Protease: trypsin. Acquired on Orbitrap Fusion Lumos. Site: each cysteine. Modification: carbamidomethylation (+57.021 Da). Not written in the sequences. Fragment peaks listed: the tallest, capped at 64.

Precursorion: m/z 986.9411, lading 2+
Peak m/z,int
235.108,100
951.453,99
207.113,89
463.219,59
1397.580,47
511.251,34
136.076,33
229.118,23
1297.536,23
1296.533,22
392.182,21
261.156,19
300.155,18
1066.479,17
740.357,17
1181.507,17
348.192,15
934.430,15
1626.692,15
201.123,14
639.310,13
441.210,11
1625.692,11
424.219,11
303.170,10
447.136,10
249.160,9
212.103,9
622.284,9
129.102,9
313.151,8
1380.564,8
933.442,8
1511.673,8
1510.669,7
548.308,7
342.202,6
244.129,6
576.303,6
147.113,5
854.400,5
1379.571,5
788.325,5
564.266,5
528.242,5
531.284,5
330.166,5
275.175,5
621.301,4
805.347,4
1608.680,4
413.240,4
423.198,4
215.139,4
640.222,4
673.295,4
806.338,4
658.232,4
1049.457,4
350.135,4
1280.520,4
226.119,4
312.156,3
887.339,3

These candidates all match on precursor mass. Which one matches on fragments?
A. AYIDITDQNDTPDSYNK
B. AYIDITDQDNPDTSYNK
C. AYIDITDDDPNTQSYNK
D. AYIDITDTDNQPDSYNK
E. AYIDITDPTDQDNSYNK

The answer is C, AYIDITDDDPNTQSYNK. The b and y ion matches total 13 for A, 13 for B, 18 for C, 13 for D and 13 for E.

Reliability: 99%
Peak identities: {"y1-H2O+": 129.102, "immonium Y": 136.076, "y1+": 147.113, "int(ID-CO)": 201.123, "a2+": 207.113, "int(PN)": 212.103, "int(IT)": 215.139, "int(ID)": 229.118, "b2+": 235.108, "y2-NH3+": 244.129, "y2+": 261.156, "int(DIT-H2O)": 312.156, "int(PNT)": 313.151, "int(DIT)": 330.166, "int(IDI)": 342.202, "b3+": 348.192, "int(YID)": 392.182, "y3+": 424.219, "int(PNTQ)": 441.210, "int(TDDD)": 447.136, "b4+": 463.219, "y4+": 511.251, "int(PNTQS)": 528.242, "a5+": 548.308, "b5+": 576.303, "y5-H2O+": 621.301, "y5-NH3+": 622.284, "y5+": 639.310, "y6+": 740.357, "y7+": 854.400, "y8-H2O+": 933.442, "y8-NH3+": 934.430, "y8+": 951.453, "y9-NH3+": 1049.457, "y9+": 1066.479, "y10+": 1181.507, "y11+": 1296.533, "y11+ isotope": 1297.536, "y12-H2O+": 1379.571, "y12-NH3+": 1380.564, "y12+": 1397.580, "y13+": 1510.669, "y13+ isotope": 1511.673, "y14-NH3+": 1608.680, "y14+": 1625.692, "y14+ isotope": 1626.692}